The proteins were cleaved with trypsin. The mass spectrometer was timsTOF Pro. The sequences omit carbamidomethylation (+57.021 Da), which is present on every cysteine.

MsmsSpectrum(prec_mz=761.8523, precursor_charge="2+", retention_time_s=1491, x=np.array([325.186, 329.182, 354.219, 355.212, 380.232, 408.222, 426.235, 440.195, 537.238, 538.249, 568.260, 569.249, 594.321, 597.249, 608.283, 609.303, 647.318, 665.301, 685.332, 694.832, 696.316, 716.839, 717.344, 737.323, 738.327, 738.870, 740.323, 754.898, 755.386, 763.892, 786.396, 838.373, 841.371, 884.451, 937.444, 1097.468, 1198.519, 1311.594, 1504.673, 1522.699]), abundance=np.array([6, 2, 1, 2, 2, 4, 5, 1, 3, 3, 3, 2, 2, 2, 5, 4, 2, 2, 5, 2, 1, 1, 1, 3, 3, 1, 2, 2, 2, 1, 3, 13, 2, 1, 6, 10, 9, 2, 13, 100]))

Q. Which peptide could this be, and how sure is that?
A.
#1 PNLTCVTEACTTR (near certain)

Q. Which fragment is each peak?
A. 537.238 y4 | 608.283 y5 | 737.323 y6 | 838.373 y7 | 937.444 y8 | 1097.468 y9 | 1198.519 y10 | 1311.594 y11 | 325.186 b3 | 426.235 b4 | 685.332 b6 | 408.222 b4-H2O | 568.260 b5-H2O | 1522.699 precursor | 329.182 internal NLT

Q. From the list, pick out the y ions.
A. y4, y5, y6, y7, y8, y9, y10 and y11.